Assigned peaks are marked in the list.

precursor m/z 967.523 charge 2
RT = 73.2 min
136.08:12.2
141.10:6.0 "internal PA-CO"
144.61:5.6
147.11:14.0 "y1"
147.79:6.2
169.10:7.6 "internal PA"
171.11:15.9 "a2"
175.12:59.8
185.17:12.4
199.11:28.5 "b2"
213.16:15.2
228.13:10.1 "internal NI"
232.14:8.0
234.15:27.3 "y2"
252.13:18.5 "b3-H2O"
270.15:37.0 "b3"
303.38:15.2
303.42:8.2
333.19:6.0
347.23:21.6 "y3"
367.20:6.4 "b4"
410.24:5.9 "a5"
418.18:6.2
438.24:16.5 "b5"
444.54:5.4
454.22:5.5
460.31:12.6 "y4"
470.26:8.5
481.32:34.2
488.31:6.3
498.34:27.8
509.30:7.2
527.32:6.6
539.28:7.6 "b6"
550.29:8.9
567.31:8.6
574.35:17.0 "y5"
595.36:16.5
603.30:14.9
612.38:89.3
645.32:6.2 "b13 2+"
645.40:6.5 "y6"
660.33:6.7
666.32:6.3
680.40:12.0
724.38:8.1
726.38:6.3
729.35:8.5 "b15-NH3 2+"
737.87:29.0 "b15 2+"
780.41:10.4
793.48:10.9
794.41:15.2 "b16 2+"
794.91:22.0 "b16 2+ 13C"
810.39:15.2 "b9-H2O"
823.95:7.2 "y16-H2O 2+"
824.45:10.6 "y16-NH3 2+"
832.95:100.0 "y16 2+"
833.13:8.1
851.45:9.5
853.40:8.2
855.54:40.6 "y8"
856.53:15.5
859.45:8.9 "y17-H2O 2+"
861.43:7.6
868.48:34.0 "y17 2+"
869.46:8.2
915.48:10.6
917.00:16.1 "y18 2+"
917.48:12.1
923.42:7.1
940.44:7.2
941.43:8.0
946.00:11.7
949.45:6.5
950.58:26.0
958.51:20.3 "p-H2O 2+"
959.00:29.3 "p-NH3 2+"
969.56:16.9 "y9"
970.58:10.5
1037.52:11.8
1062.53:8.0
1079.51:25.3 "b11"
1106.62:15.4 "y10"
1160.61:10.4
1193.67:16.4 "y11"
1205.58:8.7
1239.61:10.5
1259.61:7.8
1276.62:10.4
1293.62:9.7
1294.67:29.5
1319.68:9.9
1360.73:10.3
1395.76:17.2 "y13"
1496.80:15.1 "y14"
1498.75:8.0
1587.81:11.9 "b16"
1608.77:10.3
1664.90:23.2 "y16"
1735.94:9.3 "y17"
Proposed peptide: TPAPATTTSHNPLANILSK
Reliability: 99%
Runners-up: none close
Modifications: none
Elemental formula: C84H140N24O28
Calculated monoisotopic mass: 1933.0269 Da
Bonds covered: 16 of 18
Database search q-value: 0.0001
Measured neutral mass: 1933.031 Da
Residues whose order the peaks leave open: P12-L13

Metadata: organism=Homo sapiens. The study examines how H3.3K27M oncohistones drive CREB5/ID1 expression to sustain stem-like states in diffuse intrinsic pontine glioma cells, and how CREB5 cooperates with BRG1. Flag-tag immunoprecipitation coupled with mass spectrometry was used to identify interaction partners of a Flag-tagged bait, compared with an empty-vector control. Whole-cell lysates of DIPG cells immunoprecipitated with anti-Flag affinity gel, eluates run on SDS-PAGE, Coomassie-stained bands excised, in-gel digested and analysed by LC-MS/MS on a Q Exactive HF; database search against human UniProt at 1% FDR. Recorded for this sample: material: anti-Flag immunoprecipitate from whole-cell lysate; extract: Flag affinity pull-down, SDS-PAGE gel bands. The proteins were cleaved with trypsin. Mass spectrometer Q Exactive HF, fragmentation HCD.